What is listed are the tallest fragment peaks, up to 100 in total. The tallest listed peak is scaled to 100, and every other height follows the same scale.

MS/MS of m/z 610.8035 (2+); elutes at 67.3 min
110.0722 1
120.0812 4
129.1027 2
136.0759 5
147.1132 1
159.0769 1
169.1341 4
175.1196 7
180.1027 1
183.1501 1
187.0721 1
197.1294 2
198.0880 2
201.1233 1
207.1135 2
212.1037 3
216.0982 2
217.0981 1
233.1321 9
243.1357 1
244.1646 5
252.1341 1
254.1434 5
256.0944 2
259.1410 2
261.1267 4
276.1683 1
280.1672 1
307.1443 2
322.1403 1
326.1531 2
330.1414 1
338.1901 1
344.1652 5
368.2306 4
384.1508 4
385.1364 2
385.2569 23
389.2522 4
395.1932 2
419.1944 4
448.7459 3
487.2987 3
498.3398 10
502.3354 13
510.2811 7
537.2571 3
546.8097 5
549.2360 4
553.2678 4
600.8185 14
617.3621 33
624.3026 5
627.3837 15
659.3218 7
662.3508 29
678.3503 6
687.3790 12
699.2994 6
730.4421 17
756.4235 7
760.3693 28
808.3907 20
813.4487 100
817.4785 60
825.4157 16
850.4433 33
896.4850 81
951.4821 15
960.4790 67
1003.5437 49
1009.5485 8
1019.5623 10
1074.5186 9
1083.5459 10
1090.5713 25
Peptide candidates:
#1 M(+15.99)LM(+15.99)GEEIPLR (confidence 99%)
PTMs: oxidation on M1 and oxidation on M3; Matched intensity: 39%; Bond coverage: 7 of 9; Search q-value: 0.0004; From protein: Dynamin-like protein, putative (BN1205_058930, B9Q341); Precursor neutral mass: 1219.592 Da
Peaks accounted for: 175.1196: y1 +R | 385.2569: y3 +PL | 498.3398: y4 +I | 627.3837: y5 +E | 756.4235: y6 +E | 813.4487: y7 +G | 960.4790: y8 +M(+15.99) | 261.1267: b2 +M(+15.99)L | 368.2306: y3-NH3 | 896.4850: y8-CH4SO | 197.1294: b2-CH4SO | 344.1652: b3-CH4SO | 233.1321: a2

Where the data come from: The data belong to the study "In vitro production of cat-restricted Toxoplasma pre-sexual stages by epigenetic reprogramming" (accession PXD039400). Species in the dataset: Homo sapiens and Toxoplasma gondii RH. Sample conditions: strain: RH AP2XII-1 mAID / AP2XI-2 mAID; material: infected human foreskin fibroblast cells; genotype: AP2XII-1 and AP2XI-2 conditional double knockdown (auxin-inducible degron); treatment: indole-3-acetic acid (AP2 depletion); time: 48 h; medium: DMEM with 10% fetal bovine serum. The digest was prepared with trypsin. Measured on Q Exactive HF.